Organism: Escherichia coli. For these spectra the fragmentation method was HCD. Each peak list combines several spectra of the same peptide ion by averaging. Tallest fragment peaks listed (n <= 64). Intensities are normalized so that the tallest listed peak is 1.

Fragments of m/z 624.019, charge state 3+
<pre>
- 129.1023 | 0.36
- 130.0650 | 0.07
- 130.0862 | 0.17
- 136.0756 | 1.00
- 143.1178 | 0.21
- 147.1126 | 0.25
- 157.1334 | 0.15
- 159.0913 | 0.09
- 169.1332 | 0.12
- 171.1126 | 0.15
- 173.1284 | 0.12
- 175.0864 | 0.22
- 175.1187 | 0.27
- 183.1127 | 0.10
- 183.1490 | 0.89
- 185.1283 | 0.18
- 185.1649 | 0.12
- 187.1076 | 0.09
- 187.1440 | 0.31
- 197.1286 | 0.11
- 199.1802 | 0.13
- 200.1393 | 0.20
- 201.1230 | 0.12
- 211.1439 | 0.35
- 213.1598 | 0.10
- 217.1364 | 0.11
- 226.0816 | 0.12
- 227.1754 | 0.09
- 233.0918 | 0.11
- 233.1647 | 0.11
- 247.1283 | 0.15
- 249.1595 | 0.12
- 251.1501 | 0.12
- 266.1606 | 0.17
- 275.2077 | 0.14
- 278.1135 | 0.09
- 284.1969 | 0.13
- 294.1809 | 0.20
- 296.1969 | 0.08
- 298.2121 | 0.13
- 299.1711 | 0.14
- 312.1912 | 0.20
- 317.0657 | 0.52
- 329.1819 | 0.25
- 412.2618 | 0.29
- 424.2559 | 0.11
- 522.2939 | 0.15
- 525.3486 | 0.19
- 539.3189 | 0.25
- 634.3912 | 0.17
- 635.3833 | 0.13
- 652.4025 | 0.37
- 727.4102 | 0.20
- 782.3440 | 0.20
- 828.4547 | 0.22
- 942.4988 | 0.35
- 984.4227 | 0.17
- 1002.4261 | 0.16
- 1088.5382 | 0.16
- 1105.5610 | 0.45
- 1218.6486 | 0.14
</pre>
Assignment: PLTINLLYNTSDLHKK (0.99)
Modified residues: none | Calculated mass: 1869.0360 Da | Explained intensity: 60% | Source protein: Periplasmic oligopeptide-binding protein OppA (oppA, P23843) | Location: 384-399 | Order taken from the database: P1-L2, I4-N5, S11-D12
Peak identities: {"y1": 147.1126, "y2": 275.2077, "y3": 412.2618, "y4": 525.3486, "y6": 727.4102, "y7": 828.4547, "y8": 942.4988, "y9": 1105.5610, "y10": 1218.6486, "b2": 211.1439, "b3": 312.1912, "b5": 539.3189, "b6": 652.4025, "y1-H2O": 129.1023, "y1-NH3": 130.0862, "y9-NH3": 1088.5382, "b3-H2O": 294.1809, "b5-NH3": 522.2939, "b6-H2O": 634.3912, "a2": 183.1490, "a3": 284.1969, "int. LL-CO": 199.1802, "int. LL": 227.1754, "int. LH": 251.1501, "int. HK": 266.1606, "int. YN": 278.1135, "int. TIN": 329.1819, "immonium Y": 136.0756}